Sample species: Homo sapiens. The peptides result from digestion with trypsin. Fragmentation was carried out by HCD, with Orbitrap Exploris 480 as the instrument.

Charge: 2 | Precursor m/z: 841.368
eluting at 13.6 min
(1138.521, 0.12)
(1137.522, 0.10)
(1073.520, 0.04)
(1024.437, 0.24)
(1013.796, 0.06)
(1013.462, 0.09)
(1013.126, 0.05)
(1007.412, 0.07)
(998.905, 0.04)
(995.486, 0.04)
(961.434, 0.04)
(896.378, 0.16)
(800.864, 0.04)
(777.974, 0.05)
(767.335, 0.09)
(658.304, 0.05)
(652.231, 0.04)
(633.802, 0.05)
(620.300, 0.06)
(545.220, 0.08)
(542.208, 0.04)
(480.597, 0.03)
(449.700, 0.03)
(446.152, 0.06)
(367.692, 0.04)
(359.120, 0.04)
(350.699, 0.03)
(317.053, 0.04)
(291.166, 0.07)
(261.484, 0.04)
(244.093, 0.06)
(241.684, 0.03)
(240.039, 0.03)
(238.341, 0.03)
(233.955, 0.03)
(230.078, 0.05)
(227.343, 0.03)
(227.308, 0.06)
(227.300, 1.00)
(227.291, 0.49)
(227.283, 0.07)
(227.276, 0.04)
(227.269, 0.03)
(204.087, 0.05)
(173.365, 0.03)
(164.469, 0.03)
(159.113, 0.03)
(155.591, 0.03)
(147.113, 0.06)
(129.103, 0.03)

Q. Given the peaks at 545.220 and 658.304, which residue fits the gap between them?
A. The two peaks differ by 113.084; this matches leucine or isoleucine (L/I), residue mass 113.084.

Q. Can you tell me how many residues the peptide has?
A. Residue count: 15.

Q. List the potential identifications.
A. VSDNELQEM[Oxidation]SNQGSK
Est. probability: 0.99

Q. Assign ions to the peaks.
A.
- y9, 1024.437
- y8, 896.378
- y10 13C, 1138.521
- y10, 1137.522
- y7, 767.335
- b5, 545.220
- y9-17, 1007.412
- y3, 291.166
- y1, 147.113
- internal SDNE, 446.152
- y6, 620.300
- b6, 658.304
- y10-64, 1073.520
- internal DNE, 359.120
- a2, 159.113
- y1-18, 129.103

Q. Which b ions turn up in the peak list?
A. b5 and b6.

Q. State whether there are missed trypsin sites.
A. Missed sites: 0.

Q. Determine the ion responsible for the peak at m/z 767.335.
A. m/z 767.335 represents y7, namely the last 7 residues (MSNQGSK), charge 1+.